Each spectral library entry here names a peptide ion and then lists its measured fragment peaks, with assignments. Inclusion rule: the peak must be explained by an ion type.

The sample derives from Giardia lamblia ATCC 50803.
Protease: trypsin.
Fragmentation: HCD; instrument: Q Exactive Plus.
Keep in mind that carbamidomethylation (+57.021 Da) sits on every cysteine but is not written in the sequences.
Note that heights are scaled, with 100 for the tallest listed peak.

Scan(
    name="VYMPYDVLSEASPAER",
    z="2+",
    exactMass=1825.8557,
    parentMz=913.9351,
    ms2=[
    (136.076,26,"immonium Y"),
    (175.119,10,"y1"),
    (201.105,2,"internal MP-CO"),
    (229.100,2,"internal MP"),
    (233.128,20,"internal PY-CO"),
    (235.144,68,"a2"),
    (261.123,12,"internal PY"),
    (263.139,98,"b2"),
    (304.163,2,"y2"),
    (328.187,1,"internal DVL"),
    (375.198,1,"y3"),
    (376.150,55,"internal PYD"),
    (392.164,5,"internal YMP"),
    (394.180,4,"b3"),
    (455.225,4,"y4-NH3"),
    (472.251,28,"y4"),
    (475.218,31,"internal PYDV"),
    (507.191,9,"internal MPYD"),
    (559.283,26,"y5"),
    (588.303,16,"internal PYDVL"),
    (630.320,30,"y6"),
    (675.338,3,"internal PYDVLS"),
    (708.343,4,"y13-H2O²⁺"),
    (717.348,24,"y13²⁺"),
    (751.304,1,"b6-H2O"),
    (759.363,23,"y7"),
    (773.862,2,"y14-H2O²⁺"),
    (782.868,13,"y14²⁺"),
    (828.386,4,"y8-H2O"),
    (846.394,84,"y8"),
    (868.393,2,"b7"),
    (941.466,2,"y9-H2O"),
    (959.478,72,"y9"),
    (1058.547,28,"y10"),
    (1173.572,33,"y11"),
    (1336.638,17,"y12"),
    (1415.690,2,"y13-H2O"),
    (1433.690,100,"y13"),
    (1564.732,12,"y14")
]
)
Confidence in the match: very high, 99%

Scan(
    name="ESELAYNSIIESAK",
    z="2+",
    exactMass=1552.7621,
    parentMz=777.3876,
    ms2=[
    (129.102,44,"y1-H2O"),
    (130.086,23,"y1-NH3"),
    (136.076,86,"immonium Y"),
    (147.113,39,"y1"),
    (189.086,13,"a2"),
    (199.072,39,"b2-H2O"),
    (201.124,30,"y2-NH3"),
    (217.081,26,"b2"),
    (305.181,22,"y3"),
    (312.155,100,"internal SEL-H2O"),
    (328.113,53,"b3-H2O"),
    (330.165,53,"internal SEL"),
    (346.124,36,"b3"),
    (401.205,20,"internal SELA"),
    (434.223,25,"y4"),
    (441.197,30,"b4-H2O"),
    (512.232,14,"b5-H2O"),
    (547.312,23,"y5"),
    (747.423,27,"y7"),
    (861.470,53,"y8"),
    (1007.503,12,"y9-NH3"),
    (1024.531,89,"y9"),
    (1095.566,80,"y10"),
    (1208.656,17,"y11")
]
)
Confidence in the match: very high, 99%

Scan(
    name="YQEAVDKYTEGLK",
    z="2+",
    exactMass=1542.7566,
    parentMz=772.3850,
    ms2=[
    (129.102,36,"y1-H2O"),
    (130.086,17,"y1-NH3"),
    (136.076,100,"immonium Y"),
    (147.113,32,"y1"),
    (173.091,2,"internal EA-CO"),
    (201.086,6,"internal EA"),
    (230.113,4,"internal QE-CO"),
    (244.128,5,"internal DK"),
    (258.106,7,"internal QE"),
    (260.194,6,"y2"),
    (264.133,4,"a2"),
    (275.103,21,"b2-NH3"),
    (292.129,64,"b2"),
    (300.154,2,"internal EAV"),
    (317.219,16,"y3"),
    (404.143,3,"b3-NH3"),
    (421.171,25,"b3"),
    (446.257,6,"y4"),
    (475.178,6,"b4-NH3"),
    (492.208,15,"b4"),
    (547.310,8,"y5"),
    (626.825,10,"y11²⁺"),
    (627.328,12,"y11²⁺ isotope"),
    (681.852,8,"y12-H2O²⁺"),
    (682.345,19,"y12-NH3²⁺"),
    (690.856,8,"y12²⁺"),
    (692.356,2,"y6-H2O"),
    (710.373,15,"y6"),
    (763.384,8,"p-H2O²⁺"),
    (763.868,6,"p-NH3²⁺"),
    (838.468,17,"y7"),
    (953.494,30,"y8"),
    (1052.562,23,"y9"),
    (1123.602,28,"y10"),
    (1234.635,8,"y11-H2O"),
    (1235.619,7,"y11-NH3"),
    (1252.642,46,"y11"),
    (1266.552,5,"b11-H2O")
]
)
Confidence in the match: very high, 99%

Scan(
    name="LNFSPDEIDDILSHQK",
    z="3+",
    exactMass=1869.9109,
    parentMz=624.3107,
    ms2=[
    (129.102,32,"y1-H2O"),
    (130.087,23,"y1-NH3"),
    (147.113,33,"y1"),
    (200.139,20,"a2"),
    (211.108,34,"b2-NH3"),
    (228.134,87,"b2"),
    (258.144,12,"y2-NH3"),
    (275.171,15,"y2"),
    (342.130,41,"internal PDE"),
    (353.157,14,"internal SHQ"),
    (375.202,14,"b3"),
    (412.230,18,"y3"),
    (429.162,13,"internal SPDE"),
    (445.205,11,"b4-NH3"),
    (455.212,13,"internal PDEI"),
    (499.262,38,"y4"),
    (570.238,11,"internal PDEID"),
    (612.350,28,"y5"),
    (705.348,100,"y12²⁺"),
    (725.429,12,"y6"),
    (748.865,38,"y13²⁺"),
    (840.461,15,"y7"),
    (955.487,52,"y8"),
    (1068.575,21,"y9"),
    (1197.608,11,"y10"),
    (1312.632,16,"y11"),
    (1409.683,17,"y12")
]
)
Confidence in the match: very high, 99%